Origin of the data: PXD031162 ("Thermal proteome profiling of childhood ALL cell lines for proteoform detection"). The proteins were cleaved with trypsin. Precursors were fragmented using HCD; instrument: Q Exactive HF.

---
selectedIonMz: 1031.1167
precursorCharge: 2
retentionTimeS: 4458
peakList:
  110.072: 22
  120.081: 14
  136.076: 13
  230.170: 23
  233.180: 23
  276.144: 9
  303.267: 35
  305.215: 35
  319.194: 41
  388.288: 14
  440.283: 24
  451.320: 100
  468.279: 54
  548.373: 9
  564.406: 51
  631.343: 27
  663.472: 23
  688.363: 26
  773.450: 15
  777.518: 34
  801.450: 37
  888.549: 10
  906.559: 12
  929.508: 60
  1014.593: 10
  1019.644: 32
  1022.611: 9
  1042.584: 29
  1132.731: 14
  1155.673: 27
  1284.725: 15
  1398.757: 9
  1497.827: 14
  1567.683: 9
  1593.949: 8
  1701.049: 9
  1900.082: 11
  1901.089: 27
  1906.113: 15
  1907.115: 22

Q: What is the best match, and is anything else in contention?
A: [+304.2071]-YYGLQILENVIK[+304.2071] (99%)

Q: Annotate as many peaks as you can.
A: 451.320 is y1 | 929.508 is b5 | 468.279 is b1 | 564.406 is y2 | 801.450 is b4 | 305.215 is intact tag | 777.518 is y4 | 1019.644 is y6 | 1042.584 is b6 | 631.343 is b2 | 1155.673 is b7 | 688.363 is b3 | 440.283 is a1 | 663.472 is y3 | 773.450 is a4 | 1284.725 is b8 | 1497.827 is b10 | 1132.731 is y7 | 136.076 is Y immonium | 906.559 is y5 | 888.549 is y5-18 | 1014.593 is a6 | 1398.757 is b9 | 1022.611 is precursor-17(2+) | 1593.949 is y11

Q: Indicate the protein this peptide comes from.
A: Exportin-1 (XPO1, O14980), residues 77 to 88.

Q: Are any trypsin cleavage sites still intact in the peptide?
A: None present.

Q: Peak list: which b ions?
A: b1, b2, b3, b4, b5, b6, b7, b8, b9 and b10.

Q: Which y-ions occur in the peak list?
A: y1, y2, y3, y4, y5, y6, y7 and y11.